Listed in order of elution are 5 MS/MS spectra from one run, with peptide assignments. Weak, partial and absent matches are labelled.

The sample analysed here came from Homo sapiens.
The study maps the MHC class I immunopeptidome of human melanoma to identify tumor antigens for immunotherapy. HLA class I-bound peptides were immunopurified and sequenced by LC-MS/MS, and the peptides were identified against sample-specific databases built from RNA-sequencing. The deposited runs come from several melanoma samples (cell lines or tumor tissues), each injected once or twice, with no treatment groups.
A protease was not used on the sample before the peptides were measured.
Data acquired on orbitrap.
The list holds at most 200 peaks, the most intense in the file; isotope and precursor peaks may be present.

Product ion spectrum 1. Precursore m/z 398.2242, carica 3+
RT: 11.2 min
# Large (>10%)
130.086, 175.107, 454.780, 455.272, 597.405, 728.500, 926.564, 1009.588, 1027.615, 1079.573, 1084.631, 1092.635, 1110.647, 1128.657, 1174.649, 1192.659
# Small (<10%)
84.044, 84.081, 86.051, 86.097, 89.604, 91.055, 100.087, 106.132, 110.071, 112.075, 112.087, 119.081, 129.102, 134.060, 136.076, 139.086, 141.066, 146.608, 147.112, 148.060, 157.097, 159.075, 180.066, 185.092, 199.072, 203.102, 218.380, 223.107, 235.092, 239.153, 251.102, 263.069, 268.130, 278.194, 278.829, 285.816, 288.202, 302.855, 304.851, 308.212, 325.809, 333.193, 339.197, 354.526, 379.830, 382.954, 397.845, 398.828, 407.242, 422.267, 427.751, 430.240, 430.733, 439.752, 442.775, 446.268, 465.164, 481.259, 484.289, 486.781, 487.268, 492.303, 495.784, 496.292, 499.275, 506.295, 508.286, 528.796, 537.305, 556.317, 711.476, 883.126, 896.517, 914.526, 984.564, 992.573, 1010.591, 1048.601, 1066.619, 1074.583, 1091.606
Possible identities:
#1 TTM[Oxidation]DKRRRL - good, 90%
Calculated monoisotopic mass: 1191.6506 Da | Precursor mass error: +0.1 ppm | Matched intensity: 34% | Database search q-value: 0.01 | Precursor neutral mass: 1191.651 Da
Interpreted peaks:
* 84.08 = immonium K-NH3
* 86.10 = immonium L/I
* 112.09 = immonium R-NH3
* 175.11 = a2
* 185.09 = b2-H2O
* 203.10 = b2
* 288.20 = y2
* 422.27 = y6++
* 465.16 = b4
* 486.78 = y7-H2O++
* 487.27 = y7-NH3++
* 495.78 = y7++
* 537.31 = y8-H2O++
* 711.48 = y5-NH3
* 728.50 = y5
* 926.56 = y7-CH4SO
* 1027.62 = y8-CH4SO
* 1074.58 = y8-NH3
* 1091.61 = y8
* 1192.66 = precursor

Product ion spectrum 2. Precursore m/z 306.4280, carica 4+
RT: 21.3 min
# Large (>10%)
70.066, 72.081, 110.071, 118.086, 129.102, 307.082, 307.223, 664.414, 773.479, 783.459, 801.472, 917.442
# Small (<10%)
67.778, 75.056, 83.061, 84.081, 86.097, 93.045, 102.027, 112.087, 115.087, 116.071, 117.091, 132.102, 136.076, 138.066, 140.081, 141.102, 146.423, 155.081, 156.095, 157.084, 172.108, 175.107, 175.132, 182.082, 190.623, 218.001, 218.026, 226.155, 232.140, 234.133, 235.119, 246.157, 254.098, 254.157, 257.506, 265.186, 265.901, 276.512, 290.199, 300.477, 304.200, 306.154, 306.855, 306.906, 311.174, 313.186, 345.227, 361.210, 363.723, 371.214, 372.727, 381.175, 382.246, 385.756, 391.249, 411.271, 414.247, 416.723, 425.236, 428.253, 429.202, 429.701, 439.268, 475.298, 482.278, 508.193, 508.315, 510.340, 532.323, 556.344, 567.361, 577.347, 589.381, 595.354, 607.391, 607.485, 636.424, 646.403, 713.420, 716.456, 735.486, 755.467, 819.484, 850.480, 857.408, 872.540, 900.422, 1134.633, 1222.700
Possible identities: unknown
Precursor neutral mass: 1221.683 Da

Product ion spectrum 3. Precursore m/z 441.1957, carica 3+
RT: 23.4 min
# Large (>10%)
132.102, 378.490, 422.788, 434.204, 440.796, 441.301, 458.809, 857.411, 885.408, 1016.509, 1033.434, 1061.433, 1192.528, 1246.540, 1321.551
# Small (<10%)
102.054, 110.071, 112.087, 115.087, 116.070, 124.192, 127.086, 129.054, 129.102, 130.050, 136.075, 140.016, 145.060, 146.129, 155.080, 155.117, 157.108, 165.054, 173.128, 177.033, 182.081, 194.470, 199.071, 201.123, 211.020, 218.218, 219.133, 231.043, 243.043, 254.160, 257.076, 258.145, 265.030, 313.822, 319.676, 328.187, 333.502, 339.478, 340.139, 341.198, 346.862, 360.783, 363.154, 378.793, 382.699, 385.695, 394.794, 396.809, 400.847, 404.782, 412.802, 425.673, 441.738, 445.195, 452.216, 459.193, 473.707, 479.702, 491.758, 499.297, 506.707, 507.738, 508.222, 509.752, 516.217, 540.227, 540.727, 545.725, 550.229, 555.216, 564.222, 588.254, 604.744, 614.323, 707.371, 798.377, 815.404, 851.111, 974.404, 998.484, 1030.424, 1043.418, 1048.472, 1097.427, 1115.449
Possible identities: no peptide assigned
Precursor neutral mass: 1320.565 Da

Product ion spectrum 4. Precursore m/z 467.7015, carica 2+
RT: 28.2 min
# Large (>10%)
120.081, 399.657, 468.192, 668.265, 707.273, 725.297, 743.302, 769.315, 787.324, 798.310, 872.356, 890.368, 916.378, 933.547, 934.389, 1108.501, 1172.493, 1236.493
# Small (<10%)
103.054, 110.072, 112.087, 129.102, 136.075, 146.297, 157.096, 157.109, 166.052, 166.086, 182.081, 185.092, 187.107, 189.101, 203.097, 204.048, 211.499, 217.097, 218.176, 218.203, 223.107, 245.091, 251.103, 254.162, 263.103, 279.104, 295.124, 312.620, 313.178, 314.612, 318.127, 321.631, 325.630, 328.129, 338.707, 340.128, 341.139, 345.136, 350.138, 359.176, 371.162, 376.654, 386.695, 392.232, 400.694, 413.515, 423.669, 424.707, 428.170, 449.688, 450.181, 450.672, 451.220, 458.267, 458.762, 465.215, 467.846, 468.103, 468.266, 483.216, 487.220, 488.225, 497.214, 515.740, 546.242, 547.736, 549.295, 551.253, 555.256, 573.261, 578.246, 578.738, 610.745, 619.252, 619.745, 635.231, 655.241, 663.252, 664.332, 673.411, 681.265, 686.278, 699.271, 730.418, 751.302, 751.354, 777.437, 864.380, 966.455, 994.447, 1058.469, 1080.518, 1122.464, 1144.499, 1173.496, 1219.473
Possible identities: not identified
Precursor neutral mass: 933.388 Da

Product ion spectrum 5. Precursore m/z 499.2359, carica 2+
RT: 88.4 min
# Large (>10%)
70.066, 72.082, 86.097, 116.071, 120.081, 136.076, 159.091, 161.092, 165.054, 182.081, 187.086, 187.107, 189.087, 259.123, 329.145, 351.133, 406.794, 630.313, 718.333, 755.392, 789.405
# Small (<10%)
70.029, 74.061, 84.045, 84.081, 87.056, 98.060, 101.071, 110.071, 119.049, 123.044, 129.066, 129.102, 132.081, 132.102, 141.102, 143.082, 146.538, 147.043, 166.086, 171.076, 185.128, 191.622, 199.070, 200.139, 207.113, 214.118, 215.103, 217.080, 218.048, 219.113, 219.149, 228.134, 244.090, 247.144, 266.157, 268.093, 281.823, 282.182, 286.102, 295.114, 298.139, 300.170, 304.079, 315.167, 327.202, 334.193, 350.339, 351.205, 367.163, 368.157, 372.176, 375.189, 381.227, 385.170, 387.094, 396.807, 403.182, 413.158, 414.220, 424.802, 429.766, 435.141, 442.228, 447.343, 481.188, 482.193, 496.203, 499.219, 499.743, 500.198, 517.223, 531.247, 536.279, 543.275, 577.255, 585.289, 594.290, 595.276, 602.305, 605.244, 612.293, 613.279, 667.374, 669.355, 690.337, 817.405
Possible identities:
#1 STDVNLWY - fair, 80%
#2 something unlisted - speculative, 20%
Precursor neutral mass: 996.457 Da
Interpreted peaks:
* 72.08 = immonium V
* 74.06 = immonium T
* 86.10 = immonium L/I
* 87.06 = immonium N
* 136.08 = immonium Y
* 159.09 = immonium W
* 161.09 = a2
* 171.08 = b2-H2O
* 182.08 = y1
* 187.11 = DV-CO internal
* 189.09 = b2
* 199.07 = TD-H2O internal
* 200.14 = NL-CO internal
* 214.12 = VN internal
* 215.10 = DV internal
* 217.08 = TD internal
* 228.13 = NL internal
* 286.10 = b3-H2O
* 300.17 = LW internal
* 327.20 = VNL internal
* 329.15 = DVN internal
* 368.16 = y2
* 375.19 = a4
* 385.17 = b4-H2O
* 403.18 = b4
* 442.23 = DVNL internal
* 517.22 = b5
* 595.28 = y4
* 612.29 = b6-H2O
* 613.28 = b6-NH3
* 630.31 = b6